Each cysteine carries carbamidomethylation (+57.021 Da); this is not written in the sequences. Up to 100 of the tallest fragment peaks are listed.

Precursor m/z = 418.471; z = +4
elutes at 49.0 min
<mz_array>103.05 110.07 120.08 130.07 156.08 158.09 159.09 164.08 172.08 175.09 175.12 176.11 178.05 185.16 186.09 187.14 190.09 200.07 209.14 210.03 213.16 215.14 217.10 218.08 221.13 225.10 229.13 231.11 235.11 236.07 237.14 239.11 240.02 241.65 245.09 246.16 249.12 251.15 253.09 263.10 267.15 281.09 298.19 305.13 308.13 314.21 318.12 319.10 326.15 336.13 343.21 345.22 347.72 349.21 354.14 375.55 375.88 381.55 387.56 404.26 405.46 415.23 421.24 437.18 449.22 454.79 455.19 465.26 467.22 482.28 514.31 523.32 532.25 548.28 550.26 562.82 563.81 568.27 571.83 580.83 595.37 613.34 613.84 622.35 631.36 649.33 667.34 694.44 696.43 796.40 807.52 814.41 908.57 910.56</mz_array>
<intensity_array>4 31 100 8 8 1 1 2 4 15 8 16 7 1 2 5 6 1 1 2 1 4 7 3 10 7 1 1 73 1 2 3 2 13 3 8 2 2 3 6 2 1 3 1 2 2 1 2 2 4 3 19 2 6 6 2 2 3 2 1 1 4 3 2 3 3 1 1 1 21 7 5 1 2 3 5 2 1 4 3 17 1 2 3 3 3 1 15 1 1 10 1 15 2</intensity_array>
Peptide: DFFTN(+0.98)HTLVLHVAR
Confidence in the match: 0.98
Bonds covered: 12 of 13
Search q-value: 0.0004
From protein: Protein-arginine deiminase type-4 (PADI4, Q9UM07)
Protein's organism: Homo sapiens
Measured neutral mass: 1669.855 Da
Residues the ladder does not order: D1-F2
Ion assignments: 175.12 y1, 246.16 y2, 345.22 y3, 482.28 y4, 241.65 y4(2+), 595.37 y5, 298.19 y5(2+), 694.44 y6, 347.72 y6(2+), 807.52 y7, 404.26 y7(2+), 908.57 y8, 454.79 y8(2+), 523.32 y9(2+), 349.21 y9(3+), 580.83 y10(2+), 387.56 y10(3+), 631.36 y11(2+), 421.24 y11(3+), 263.10 b2, 158.09 y1-NH3, 229.13 y2-NH3, 465.26 y4-NH3, 514.31 y9-H2O(2+), 571.83 y10-H2O(2+), 622.35 y11-H2O(2+), 245.09 b2-H2O, 235.11 a2, 185.16 internal LV-CO, 187.14 internal TL-CO, 209.14 internal HV-CO, 213.16 internal LV, 215.14 internal TL, 221.13 internal FT-CO, 225.10 internal N(+0.98)H-CO, 231.11 internal FT-H2O, 237.14 internal HV, 239.11 internal HT, 249.12 internal FT, 251.15 internal LH, 253.09 internal N(+0.98)H, 314.21 internal TLV, 336.13 internal TN(+0.98)H-H2O, 354.14 internal TN(+0.98)H, 455.19 internal TN(+0.98)HT, 467.22 internal N(+0.98)HTL, 110.07 Imm-H, 120.08 Imm-F

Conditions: The peptides result from digestion with trypsin. Fragmentation was carried out by HCD, with Q Exactive as the instrument.